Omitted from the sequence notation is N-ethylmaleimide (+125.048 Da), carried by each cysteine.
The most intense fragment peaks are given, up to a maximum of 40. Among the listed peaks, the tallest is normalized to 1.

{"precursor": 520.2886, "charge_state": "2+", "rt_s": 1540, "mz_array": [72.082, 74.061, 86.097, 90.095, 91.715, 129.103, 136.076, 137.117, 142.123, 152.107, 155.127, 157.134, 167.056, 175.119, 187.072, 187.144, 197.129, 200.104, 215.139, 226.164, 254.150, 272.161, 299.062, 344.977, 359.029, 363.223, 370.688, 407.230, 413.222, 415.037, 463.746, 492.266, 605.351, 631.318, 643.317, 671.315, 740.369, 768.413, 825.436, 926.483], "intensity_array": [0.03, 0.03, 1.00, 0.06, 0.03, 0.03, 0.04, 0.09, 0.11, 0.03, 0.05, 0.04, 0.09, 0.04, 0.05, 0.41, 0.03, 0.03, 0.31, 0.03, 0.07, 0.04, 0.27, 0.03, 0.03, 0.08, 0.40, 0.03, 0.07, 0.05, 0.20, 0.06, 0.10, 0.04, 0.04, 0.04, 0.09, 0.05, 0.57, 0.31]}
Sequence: ITGYIEHAK(+8.01) (firm)
Modifications: a heavy SILAC label on K9; Chemical formula: C41[13C]6H74N10[15N]2O14; Calculated mass: 1038.5589 Da; Precursor error: +3.6 ppm; Bond coverage: 8 of 8; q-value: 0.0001; From protein: Multifunctional fusion protein (P5CDh1, Q8T3P0); Residues: 410-418; Protein's organism: Drosophila melanogaster; Precursor neutral mass: 1038.563 Da; Order not shown by the fragments: none
Matched peaks:
imm(L/I): 86.10
y7: 825.44
a2: 187.14
b2: 215.14
y8: 926.48
y8++: 463.75
y5: 605.35
y1-H2O: 137.12
y3: 363.22
b3-H2O: 254.15
y7++: 413.22
y4: 492.27
y1: 155.13
y6: 768.41
imm(Y): 136.08
b3: 272.16
imm(T): 74.06
b2-H2O: 197.13
y2: 226.16

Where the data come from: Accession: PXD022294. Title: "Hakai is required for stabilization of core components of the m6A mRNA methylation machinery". The sample was sourced from Drosophila melanogaster. Sample details: strain: S2R+; material: cells; silac mix: Hakai knockdown (heavy) vs lacZ control knockdown (light), forward. Protease used: trypsin. Fragmentation by HCD; spectra measured on Q Exactive Plus.